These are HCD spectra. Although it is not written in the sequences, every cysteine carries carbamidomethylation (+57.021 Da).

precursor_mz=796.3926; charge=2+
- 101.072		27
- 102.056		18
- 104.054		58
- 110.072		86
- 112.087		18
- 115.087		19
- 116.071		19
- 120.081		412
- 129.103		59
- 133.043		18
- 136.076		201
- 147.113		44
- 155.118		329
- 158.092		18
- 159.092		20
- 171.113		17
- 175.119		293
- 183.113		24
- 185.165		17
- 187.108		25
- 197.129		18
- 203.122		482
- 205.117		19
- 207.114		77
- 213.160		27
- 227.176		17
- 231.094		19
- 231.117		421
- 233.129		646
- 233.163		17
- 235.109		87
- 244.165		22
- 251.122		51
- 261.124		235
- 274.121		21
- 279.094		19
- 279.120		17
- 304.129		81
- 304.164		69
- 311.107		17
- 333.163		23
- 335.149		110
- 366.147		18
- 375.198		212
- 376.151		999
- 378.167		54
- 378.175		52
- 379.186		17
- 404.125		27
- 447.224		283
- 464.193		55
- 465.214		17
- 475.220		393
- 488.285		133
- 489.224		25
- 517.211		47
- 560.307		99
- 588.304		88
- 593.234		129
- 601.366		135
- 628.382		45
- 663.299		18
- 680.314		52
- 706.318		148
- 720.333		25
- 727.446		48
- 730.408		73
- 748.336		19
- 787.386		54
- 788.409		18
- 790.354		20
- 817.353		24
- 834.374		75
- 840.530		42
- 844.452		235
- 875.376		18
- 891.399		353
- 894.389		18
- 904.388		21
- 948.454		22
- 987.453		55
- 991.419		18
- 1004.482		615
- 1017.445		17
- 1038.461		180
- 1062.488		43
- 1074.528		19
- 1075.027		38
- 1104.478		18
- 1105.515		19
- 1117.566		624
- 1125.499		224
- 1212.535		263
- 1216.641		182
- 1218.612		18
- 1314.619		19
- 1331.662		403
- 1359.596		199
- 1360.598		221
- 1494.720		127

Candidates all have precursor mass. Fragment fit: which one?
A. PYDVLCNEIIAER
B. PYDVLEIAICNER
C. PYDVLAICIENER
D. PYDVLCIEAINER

Answer A: PYDVLCNEIIAER. b and y ions with a match: 18 for A, 11 for B, 11 for C and 13 for D.

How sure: secure
Fragment ions: b3 = 376.15, a2 = 233.13, y9 = 1117.57, y8 = 1004.48, y11 = 1331.66, b4 = 475.22, y1 = 175.12, a4 = 447.22, b2 = 261.12, y7 = 844.45, y3 = 375.20, immonium Y = 136.08, y10 = 1216.64, y5 = 601.37, y4 = 488.29, y12 = 1494.72, a5 = 560.31, b5 = 588.30, y6 = 730.41, y2 = 304.16, y8-NH3 = 987.45, precursor-H2O++ = 787.39, int. YDV = 378.17, int. LCNE = 517.21, int. CNE = 404.13, int. VL = 213.16, int. LC = 274.12, b6 = 748.34, immonium C(cam) = 133.04, b8 = 991.42, y1-NH3 = 158.09, immonium E = 102.06, immonium R-NH3 = 112.09, int. VL-CO = 185.17, int. II = 227.18